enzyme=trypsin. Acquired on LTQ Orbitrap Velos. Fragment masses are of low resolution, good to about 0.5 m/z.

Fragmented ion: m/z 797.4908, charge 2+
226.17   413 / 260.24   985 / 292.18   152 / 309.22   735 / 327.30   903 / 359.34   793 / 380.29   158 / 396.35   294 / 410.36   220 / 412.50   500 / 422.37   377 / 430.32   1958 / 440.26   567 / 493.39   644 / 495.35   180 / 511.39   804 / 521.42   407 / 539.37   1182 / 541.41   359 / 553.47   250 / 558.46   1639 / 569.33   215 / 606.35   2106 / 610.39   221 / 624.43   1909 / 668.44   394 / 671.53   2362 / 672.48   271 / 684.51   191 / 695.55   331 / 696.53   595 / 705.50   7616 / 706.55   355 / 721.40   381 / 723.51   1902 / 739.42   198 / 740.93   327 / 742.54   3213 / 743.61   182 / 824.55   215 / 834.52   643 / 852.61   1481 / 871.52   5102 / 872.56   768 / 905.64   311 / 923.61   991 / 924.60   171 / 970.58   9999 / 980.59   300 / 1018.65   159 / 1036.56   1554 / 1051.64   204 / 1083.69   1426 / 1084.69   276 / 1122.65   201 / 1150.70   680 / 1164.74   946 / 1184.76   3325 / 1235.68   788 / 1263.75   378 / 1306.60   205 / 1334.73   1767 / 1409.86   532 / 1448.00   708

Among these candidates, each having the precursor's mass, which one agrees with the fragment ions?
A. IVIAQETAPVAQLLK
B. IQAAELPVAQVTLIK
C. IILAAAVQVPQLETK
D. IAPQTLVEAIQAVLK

IAPQTLVEAIQAVLK, labeled D. b and y ions with a match: 6 for A, 8 for B, 5 for C and 24 for D.

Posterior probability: 0.99
Labelled peaks: {"y9": 970.58, "y13^2 or b7-H2O": 705.50, "y8": 871.52, "y11": 1184.76, "y7": 742.54, "y6": 671.53, "b6-H2O": 606.35, "y4": 430.32, "b6": 624.43, "b7": 723.51, "b13": 1334.73, "y5": 558.46, "b10": 1036.56, "b8": 852.61, "y10": 1083.69, "b9": 923.61, "y2": 260.24, "b11": 1164.74, "b5": 511.39, "y3": 359.34, "b12": 1235.68, "y8 13C": 872.56, "b14": 1448.00, "b5-H2O": 493.39, "b8-H2O": 834.52, "y13-H2O^2": 696.53, "y13": 1409.86, "y5-NH3": 541.41, "a7": 695.55, "y14^2": 740.93, "b9-H2O": 905.64, "y10 13C": 1084.69, "y6 13C": 672.48, "b4": 410.36, "a8": 824.55, "y7 13C": 743.61, "b9 13C": 924.60, "b10-H2O": 1018.65}